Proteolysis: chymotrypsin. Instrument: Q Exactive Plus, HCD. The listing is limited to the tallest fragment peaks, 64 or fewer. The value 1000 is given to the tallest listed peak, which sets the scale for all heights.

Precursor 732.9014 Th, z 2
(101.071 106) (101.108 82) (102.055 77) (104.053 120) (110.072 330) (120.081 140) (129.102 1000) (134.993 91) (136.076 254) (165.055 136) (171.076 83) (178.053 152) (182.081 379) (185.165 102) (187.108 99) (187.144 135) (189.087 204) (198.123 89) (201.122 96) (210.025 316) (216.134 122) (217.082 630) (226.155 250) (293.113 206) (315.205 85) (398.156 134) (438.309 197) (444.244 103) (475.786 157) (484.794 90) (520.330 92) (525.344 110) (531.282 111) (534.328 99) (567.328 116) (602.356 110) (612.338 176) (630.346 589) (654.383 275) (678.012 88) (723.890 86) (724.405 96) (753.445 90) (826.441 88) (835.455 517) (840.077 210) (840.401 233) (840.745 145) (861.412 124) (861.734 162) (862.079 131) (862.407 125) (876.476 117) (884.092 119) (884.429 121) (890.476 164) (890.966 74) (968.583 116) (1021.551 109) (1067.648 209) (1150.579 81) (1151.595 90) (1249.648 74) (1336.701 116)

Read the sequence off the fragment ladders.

The precursor ion at m/z 732.9014 carries charge 2+, so its neutral mass is 1463.788 Da.

y ladder, read from the C-terminal end, beginning with water plus a proton (19.018):
y1 182.081: +163.063 = Y
y3 398.156: +216.075 = a gap, perhaps D + T, or E + S
y ion 835.455: +437.299 = a stretch of undetermined residues
y ion 1021.551: +186.096 = a gap, perhaps W, or S + V
y ion 1336.701: +315.150 = a stretch of undetermined residues
Remaining mass between the last y ion and MH+: 128.09 = K

Stepping through the b ions from the N-terminus, beginning from a proton (1.007):
b2 216.134: +215.127 = a gap, perhaps K + S
b3 315.205: +99.071 = V
b4 444.244: +129.039 = E
b5 531.282: +87.038 = S
b6 630.346: +99.064 = V
b ion 968.583: +338.237 = a stretch of undetermined residues
b ion 1067.648: +99.065 = V
End of the b ladder to MH+ - H2O: 379.14 = a stretch of undetermined residues

b 216.134 plus y 1336.701 differs from the neutral mass plus two protons by 87.03 = S

Partial sequence: KSVESV<338.237>V<216.075>Y.

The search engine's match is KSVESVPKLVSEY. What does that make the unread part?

- PKL: calculated 338.232, observed 338.237
- SE: calculated 216.075, observed 216.075
Its calculated mass is 1463.787 Da, and the precursor gives 1463.788.

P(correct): 99%
Fragment annotation:
b6: 630.35
y7: 835.46
y1: 182.08
int. PKLVSE: 654.38
imm. Y: 136.08
b10: 1067.65
y2-18: 293.11
int. VPKL: 438.31
b6-18: 612.34
b9-18(2+): 475.79
y3: 398.16
b2: 216.13
y12: 1336.70
b9: 968.58
b5: 531.28
int. PKLVS: 525.34
y9: 1021.55
b4: 444.24
b10(2+): 534.33
b9(2+): 484.79
b2-18: 198.12
precursor-18(2+): 723.89
b3: 315.21
a1: 101.11
imm. E: 102.06